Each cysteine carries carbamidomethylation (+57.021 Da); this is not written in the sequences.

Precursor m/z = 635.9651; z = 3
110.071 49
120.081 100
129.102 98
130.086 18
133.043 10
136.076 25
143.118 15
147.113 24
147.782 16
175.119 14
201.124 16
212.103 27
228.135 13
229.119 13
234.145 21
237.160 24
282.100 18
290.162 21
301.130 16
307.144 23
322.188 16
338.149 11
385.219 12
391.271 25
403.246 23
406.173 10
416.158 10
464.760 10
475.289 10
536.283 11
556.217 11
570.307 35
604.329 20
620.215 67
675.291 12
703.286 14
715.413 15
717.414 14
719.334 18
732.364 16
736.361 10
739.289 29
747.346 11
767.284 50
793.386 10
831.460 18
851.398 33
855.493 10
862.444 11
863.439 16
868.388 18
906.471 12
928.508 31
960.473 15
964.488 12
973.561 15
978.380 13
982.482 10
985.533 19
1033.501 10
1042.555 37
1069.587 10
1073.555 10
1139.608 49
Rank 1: HYDM[+15.9949]GFPGGPNIEQISK
How sure: 0.99
PTMs: oxidation on M4
Formula: C84H124N22O27S
Monoisotopic mass: 1904.8727 Da
Precursor mass error: +0.4 ppm
Explained intensity: 63%
Residues the ladder does not order: H1-Y2, Q14-I15
Peak labels:
y1 147.11
y2 234.15
y4 475.29
y5 604.33
y6 717.41
y7 831.46
y8 928.51
y8^2+ 464.76
y9 985.53
y10 1042.56
y11 1139.61
y11^2+ 570.31
b2 301.13
b3 416.16
b4^2+ 282.10
b5 620.22
b6 767.28
b9 978.38
y1-H2O 129.10
y1-NH3 130.09
b5-CH4SO 556.22
b6-CH4SO 703.29
a6 739.29
int. IS 201.12
int. PN 212.10
int. NI 228.14
int. PGGPNI 536.28
immonium H 110.07
immonium F 120.08
immonium Y 136.08

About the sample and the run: Sample origin: Borreliella burgdorferi. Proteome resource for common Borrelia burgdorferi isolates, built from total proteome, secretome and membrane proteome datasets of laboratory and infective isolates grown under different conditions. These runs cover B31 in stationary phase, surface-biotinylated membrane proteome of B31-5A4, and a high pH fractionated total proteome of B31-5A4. Experimental condition: run type: fraction series; strain: B31-5A4; extract: total proteome, high pH reversed-phase fractionation; fraction: fraction 3.